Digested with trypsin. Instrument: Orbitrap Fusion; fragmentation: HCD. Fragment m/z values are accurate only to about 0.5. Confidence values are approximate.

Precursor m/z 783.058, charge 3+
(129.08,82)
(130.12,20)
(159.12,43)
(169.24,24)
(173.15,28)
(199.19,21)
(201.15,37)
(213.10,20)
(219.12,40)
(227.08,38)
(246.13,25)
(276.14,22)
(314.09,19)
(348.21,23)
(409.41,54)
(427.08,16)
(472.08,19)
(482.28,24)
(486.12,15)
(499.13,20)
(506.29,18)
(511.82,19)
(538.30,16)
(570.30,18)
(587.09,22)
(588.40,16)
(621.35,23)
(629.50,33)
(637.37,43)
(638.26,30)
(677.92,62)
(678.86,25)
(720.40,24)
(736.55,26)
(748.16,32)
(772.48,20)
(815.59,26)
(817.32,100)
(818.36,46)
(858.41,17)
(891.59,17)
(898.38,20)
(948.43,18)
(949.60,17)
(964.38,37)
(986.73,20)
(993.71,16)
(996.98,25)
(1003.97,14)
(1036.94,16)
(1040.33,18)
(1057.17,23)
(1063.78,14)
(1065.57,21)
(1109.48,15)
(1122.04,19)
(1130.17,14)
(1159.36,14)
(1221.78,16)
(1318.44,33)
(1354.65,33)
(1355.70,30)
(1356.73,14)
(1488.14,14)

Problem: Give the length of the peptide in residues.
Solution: 21 residues long.

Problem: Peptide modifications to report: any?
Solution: Modifications to report: none.

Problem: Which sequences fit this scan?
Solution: EDSWSLFKPPPVFPVDNSSAK
Assignment confidence: near certain, 99%

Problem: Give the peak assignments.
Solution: 129.08 [y1-H2O], 159.12 [immonium W], 227.08 [b2-H2O], 314.09 [b3-H2O], 409.41 [y8^2+], 506.29 [y5], 587.09 [b5-H2O], 621.35 [y6], 629.50 [y12^2+], 677.92 [y13^2+], 720.40 [y7], 815.59 [y15^2+], 817.32 [y8], 818.36 [y8 iso1], 964.38 [y9], 1065.57 [b19^2+], 1109.48 [y20^2+], 1354.65 [y13], 1355.70 [y13 iso1]

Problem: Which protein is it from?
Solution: Nuclear fragile X mental retardation-interacting protein 2 (nufip2.S, A0A1L8H4V3), residues 316 to 336 (other genes whose proteins hold it: 2).

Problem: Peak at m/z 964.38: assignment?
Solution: The peak at m/z 964.38 is y9: the last 9 residues (FPVDNSSAK), charge 1+.

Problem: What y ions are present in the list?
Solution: y5, y6, y7, y8, y9, y12, y13, y15 and y20.

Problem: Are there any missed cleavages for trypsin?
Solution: Count: 0.